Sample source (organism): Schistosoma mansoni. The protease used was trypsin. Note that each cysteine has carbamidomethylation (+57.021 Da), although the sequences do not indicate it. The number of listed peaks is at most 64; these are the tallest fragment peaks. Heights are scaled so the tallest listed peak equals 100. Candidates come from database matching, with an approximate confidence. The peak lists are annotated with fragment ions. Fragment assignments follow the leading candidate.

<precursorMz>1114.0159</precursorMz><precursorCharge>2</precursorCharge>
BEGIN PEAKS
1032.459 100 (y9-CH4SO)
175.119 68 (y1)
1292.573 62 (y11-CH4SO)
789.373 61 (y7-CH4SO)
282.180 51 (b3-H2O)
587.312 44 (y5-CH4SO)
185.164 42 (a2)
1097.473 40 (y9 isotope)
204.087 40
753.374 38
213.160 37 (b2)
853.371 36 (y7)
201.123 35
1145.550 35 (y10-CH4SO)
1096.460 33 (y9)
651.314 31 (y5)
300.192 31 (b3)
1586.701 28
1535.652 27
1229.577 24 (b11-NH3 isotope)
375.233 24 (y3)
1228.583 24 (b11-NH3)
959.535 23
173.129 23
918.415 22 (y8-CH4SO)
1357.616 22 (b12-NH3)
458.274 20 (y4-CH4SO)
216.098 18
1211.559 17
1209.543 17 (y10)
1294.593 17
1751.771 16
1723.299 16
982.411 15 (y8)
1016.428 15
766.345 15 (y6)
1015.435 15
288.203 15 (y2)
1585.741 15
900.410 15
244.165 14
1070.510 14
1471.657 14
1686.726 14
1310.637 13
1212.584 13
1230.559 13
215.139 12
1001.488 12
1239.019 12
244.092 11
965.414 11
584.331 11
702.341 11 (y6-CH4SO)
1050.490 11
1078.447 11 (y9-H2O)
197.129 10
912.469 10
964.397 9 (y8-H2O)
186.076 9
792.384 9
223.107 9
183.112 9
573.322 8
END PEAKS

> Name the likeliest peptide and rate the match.
  VLSLTNNEM[+15.9949]LNESDEM[+15.9949]SIR	0.99

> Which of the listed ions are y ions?
y1, y2, y3, y5, y6, y7, y8, y9 and y10.

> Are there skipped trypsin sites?
The peptide contains none.

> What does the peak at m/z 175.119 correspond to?
The identity of the m/z 175.119 peak is y1: the last residue (R), charge 1+.

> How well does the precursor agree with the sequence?
The deviation from the calculated m/z of 1114.0145 is +1.3 ppm.